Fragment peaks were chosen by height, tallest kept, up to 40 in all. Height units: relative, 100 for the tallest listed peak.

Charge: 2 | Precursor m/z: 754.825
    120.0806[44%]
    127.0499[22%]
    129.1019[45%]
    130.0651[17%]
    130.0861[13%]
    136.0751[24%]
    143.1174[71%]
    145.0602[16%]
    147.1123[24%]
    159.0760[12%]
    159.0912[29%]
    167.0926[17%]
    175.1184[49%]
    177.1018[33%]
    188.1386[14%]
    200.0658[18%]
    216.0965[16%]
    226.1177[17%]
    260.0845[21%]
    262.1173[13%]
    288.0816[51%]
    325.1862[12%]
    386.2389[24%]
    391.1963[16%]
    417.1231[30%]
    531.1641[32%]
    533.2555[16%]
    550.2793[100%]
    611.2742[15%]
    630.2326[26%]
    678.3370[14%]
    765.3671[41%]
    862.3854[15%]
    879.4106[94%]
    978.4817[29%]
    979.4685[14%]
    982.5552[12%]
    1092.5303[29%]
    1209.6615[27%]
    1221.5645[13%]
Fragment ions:
* 120.0806 = F immonium
* 145.0602 = a1
* 175.1184 = y1
* 216.0965 = int SQ
* 226.1177 = int QP
* 260.0845 = a2
* 288.0816 = b2
* 417.1231 = b3
* 531.1641 = b4
* 533.2555 = y4-NH3
* 550.2793 = y4
* 630.2326 = b5
* 678.3370 = y5
* 765.3671 = y6
* 862.3854 = y7-NH3
* 879.4106 = y7
* 978.4817 = y8
* 1092.5303 = y9
* 1221.5645 = y10
Proposed sequence: [Carbamidomethyl]-DDENVNSQPFMR
Match probability: 0.50
Other candidates: DD[Carbamidomethyl]ENVNSQPFMR, 0.10; D[Carbamidomethyl]DENVNSQPFMR, 0.10
Localization is not certain.

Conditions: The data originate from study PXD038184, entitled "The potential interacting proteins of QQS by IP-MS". The analysed material came from Arabidopsis thaliana. Proteolysis: trypsin. Tandem mass spectra were obtained on LTQ by means of HCD fragmentation.